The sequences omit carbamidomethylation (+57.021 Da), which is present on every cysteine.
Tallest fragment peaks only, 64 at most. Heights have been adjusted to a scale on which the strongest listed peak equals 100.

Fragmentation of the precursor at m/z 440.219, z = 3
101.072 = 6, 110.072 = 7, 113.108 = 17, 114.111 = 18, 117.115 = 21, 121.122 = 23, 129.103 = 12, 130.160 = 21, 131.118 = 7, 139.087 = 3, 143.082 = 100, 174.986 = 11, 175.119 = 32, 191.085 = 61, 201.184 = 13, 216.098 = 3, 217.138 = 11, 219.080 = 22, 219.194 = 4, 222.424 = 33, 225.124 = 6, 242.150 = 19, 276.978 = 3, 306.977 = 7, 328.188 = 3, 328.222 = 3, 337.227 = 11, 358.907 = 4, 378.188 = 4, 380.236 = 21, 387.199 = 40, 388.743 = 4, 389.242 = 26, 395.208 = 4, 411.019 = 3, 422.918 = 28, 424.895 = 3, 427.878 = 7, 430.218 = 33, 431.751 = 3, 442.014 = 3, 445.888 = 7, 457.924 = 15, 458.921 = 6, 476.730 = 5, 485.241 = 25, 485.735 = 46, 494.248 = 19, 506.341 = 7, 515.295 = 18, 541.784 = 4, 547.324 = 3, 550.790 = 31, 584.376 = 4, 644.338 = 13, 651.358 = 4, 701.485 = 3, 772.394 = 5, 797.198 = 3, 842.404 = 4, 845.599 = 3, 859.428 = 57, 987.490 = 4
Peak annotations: 175.12 is y1 +R | 387.20 is y3 +PD | 515.30 is y4 +K | 644.34 is y5 +E | 772.39 is y6 +Q | 859.43 is y7 +S | 430.22 is y7^2 | 987.49 is y8 +Q | 494.25 is y8^2 | 550.79 is y9^2 +I | 219.08 is b2 +SM | 378.19 is y6-NH3^2 | 842.40 is y7-NH3 | 485.24 is y8-H2O^2 | 485.74 is y8-NH3^2 | 541.78 is y9-H2O^2 | 191.09 is a2 | 216.10 is int(QS) | 242.15 is int(IQ) | 101.07 is imm(Q)
Candidates, best first:
* SMIQSQEKPDR, probability 99%
Formula: C53H91N17O20S
Calculated mass: 1317.6347 Da
Taxon: Homo sapiens

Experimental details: Sample origin: Homo sapiens. Experimental condition: material: kidney tissue; method: LC-MS/MS, Q Exactive HF. Acquired with HCD fragmentation.